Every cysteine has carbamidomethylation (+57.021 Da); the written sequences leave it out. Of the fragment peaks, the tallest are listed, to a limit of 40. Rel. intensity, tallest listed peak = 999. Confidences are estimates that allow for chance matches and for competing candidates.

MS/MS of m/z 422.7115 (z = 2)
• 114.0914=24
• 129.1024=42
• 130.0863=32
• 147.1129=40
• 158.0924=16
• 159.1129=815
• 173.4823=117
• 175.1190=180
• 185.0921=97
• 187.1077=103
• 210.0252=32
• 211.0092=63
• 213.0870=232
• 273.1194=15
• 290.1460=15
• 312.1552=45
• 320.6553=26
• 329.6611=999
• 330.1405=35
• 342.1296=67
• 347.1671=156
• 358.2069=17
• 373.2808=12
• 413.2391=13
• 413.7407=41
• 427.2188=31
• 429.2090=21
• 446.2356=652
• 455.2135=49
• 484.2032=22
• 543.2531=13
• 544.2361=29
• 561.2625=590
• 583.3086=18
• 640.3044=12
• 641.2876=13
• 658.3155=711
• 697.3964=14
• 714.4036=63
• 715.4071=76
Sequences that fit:
  SVPDVGDR, probability 99%
Modifications: none | Formula: C34H57N11O14 | Calculated mass: 843.4086 Da | Error: -0.2 ppm | Matched intensity: 86% | Backbone bonds with an ion: 6 of 7 | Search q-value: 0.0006 | Protein match: Phosphoserine aminotransferase (CHLRE_07g331550v5, A8IH03) | Measured neutral mass: 843.408 Da | Stretches of unproven order: S1-V2
Marked peaks: y(1) 175.1190, y(2) 290.1460, y(3) 347.1671, y(4) 446.2356, y(5) 561.2625, y(6) 658.3155, y(6)(2+) 329.6611, b(2) 187.1077, y(1)-17 158.0924, y(2)-17 273.1194, y(3)-17 330.1405, y(4)-17 429.2090, y(5)-18 543.2531, y(5)-17 544.2361, y(6)-18 640.3044, y(6)-17 641.2876, y(6)-18(2+) 320.6553, a(2) 159.1129, internal-PD-28 185.0921, internal-PD 213.0870, internal-VPD 312.1552, internal-PDVGD 484.2032

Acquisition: The sample originates from Chlamydomonas reinhardtii. Experimental condition: material: soluble secretome of mating gametes; extract: SDS-PAGE gel slice, tryptic digest. For digestion, trypsin was used. Spectra were acquired by HCD fragmentation; the instrument was Orbitrap Fusion.